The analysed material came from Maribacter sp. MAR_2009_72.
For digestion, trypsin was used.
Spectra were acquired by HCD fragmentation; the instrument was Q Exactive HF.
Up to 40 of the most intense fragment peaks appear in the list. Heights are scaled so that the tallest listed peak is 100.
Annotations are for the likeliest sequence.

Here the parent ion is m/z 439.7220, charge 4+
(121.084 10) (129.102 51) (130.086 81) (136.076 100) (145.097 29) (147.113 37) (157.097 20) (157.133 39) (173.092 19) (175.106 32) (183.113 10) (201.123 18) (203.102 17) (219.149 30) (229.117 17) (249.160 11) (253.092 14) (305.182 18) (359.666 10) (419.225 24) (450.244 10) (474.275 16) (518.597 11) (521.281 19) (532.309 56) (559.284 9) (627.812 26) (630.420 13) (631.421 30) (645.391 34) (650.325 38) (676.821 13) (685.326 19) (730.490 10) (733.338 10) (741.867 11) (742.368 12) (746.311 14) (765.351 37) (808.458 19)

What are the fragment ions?
mz,ion
147.11,y1
305.18,y3
419.23,y4
532.31,y5
645.39,y6
808.46,y7
559.28,y10 2+
627.81,y11 2+
685.33,y12 2+
741.87,y13 2+
518.60,y14 3+
203.10,b2
129.10,y1-H2O
130.09,y1-NH3
676.82,y12-NH3 2+
175.11,a2
145.10,TA-CO internal
173.09,TA internal
201.12,ID-CO internal
229.12,ID internal
253.09,DH internal
136.08,Imm-Y
742.37,y13 2+ isotope

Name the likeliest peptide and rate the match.
1. TTAIDHGDHYILNGTK (near certain)

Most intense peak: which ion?
m/z 136.076 is labelled Imm-Y, which refers to the immonium ion of tyrosine.

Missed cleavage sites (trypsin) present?
No missed sites.